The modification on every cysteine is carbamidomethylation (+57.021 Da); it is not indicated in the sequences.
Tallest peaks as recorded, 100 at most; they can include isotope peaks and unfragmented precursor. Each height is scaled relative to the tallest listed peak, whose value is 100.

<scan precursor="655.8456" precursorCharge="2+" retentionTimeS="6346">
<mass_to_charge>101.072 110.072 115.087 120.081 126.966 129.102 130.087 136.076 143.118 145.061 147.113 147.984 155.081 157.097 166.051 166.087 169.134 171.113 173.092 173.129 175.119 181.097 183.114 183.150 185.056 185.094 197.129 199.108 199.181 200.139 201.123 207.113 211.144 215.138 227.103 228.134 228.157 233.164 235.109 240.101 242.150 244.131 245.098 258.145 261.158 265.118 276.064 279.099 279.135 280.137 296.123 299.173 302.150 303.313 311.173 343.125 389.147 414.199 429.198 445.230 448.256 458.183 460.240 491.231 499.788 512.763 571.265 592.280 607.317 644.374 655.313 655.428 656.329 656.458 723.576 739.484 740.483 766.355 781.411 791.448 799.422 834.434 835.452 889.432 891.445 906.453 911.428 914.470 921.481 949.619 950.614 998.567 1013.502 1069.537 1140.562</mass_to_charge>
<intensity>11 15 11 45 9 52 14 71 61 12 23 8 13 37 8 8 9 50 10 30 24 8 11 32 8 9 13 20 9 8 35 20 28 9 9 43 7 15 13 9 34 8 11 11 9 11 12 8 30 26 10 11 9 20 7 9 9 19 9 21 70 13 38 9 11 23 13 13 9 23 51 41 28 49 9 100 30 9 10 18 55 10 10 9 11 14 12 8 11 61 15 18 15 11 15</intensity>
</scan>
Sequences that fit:
  AVAYDFPVPGFK (prob. 99%)
Modified residues: none; Chemical formula: C65H91N13O16; Calculated monoisotopic mass: 1309.6707 Da; Precursor mass error: +4.6 ppm; Matched intensity: 26%; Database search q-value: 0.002; Specificity: one end was not made by the enzyme; Order not fixed by the main ion series: A1-V2, Y4-D5, P7-V8, P9-F11
Labelled peaks: 120.081 [imm(F)], 129.102 [y1-H2O], 130.087 [y1-NH3], 136.076 [imm(Y)], 143.118 [a2], 147.113 [y1], 171.113 [b2], 242.150 [b3], 302.150 [PGF internal], 445.230 [y8-NH3++], 448.256 [y4], 644.374 [y6], 791.448 [y7], 1069.537 [y9]

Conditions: The peptides result from digestion with trypsin. How were the ions fragmented? By HCD.